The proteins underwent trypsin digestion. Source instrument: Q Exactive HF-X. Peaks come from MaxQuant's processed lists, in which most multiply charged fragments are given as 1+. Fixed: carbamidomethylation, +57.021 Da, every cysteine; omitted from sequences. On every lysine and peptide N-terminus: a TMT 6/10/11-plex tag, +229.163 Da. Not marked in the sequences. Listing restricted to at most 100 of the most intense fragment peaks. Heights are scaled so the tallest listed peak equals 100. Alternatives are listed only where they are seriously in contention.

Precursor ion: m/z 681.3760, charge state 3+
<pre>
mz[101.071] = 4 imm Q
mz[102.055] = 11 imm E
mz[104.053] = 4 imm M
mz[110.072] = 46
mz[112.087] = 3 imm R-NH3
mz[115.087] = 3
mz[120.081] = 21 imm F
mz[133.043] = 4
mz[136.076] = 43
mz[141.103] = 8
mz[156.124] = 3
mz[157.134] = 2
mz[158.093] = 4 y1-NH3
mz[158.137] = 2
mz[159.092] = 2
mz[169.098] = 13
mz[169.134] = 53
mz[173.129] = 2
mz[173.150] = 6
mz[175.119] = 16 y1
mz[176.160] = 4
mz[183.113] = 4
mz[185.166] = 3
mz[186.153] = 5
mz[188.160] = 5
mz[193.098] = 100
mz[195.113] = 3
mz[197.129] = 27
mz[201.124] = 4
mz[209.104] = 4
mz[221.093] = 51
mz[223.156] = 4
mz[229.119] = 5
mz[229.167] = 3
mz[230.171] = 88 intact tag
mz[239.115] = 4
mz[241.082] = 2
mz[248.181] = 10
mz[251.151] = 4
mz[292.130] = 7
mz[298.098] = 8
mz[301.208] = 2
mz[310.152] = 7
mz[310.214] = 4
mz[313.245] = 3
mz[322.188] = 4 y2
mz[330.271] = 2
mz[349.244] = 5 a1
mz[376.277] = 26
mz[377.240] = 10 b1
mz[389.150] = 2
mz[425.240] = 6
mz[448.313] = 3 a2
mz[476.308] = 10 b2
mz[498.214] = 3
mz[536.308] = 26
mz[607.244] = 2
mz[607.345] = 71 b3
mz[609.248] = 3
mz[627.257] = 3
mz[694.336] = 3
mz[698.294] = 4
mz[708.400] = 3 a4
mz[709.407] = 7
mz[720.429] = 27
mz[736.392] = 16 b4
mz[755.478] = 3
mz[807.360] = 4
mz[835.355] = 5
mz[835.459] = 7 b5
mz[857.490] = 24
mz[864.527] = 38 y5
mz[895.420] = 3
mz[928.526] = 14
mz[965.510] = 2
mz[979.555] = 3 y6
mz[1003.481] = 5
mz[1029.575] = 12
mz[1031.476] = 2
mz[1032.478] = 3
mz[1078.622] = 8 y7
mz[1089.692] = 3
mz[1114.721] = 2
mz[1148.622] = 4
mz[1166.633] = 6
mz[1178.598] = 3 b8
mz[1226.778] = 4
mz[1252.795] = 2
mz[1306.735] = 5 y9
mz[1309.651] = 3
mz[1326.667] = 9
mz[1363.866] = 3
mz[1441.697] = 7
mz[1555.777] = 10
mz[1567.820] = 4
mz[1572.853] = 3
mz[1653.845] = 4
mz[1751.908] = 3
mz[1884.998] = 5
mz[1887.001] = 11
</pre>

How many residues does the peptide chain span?
It has 13 residues.

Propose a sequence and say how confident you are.
FVMEVEVDGQKFR
Probability correct: 99%
Not ruled out: n/a

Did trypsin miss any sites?
1, on the C-terminal side of K11.